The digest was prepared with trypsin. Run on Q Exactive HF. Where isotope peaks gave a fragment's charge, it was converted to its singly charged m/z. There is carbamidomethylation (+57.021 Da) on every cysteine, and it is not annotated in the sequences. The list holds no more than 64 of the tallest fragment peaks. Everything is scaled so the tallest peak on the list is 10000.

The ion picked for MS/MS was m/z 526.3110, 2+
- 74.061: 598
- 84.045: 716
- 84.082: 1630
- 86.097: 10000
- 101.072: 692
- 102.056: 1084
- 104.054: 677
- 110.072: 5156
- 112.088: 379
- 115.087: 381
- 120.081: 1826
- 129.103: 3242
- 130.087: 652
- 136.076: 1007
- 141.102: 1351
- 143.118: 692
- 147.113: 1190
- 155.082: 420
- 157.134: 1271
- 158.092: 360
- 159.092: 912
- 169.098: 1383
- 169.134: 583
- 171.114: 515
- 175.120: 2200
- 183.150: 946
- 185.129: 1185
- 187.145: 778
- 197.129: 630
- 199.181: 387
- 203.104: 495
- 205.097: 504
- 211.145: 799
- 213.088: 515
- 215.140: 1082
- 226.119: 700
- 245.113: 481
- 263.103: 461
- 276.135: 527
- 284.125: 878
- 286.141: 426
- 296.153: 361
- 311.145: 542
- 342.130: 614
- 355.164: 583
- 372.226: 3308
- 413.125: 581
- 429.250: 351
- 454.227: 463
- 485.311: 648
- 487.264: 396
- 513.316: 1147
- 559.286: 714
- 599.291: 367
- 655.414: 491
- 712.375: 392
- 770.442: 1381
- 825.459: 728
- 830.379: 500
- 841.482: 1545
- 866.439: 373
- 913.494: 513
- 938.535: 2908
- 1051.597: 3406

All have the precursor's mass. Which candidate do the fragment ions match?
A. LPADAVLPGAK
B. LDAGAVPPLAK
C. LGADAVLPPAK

The answer is A, LPADAVLPGAK.

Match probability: 99%
Fragment matches: y1 (147.113), y4 (372.226), y5 (485.311), y7 (655.414), y8 (770.442), y9 (841.482), y10 (938.535), b2 (211.145), y1-H2O (129.103), y1-NH3 (130.087), a2 (183.150), int PGA (226.119), int PAD (284.125), int DAV (286.141), int PADA (355.164), immonium K-NH3 (84.082), immonium L/I (86.097)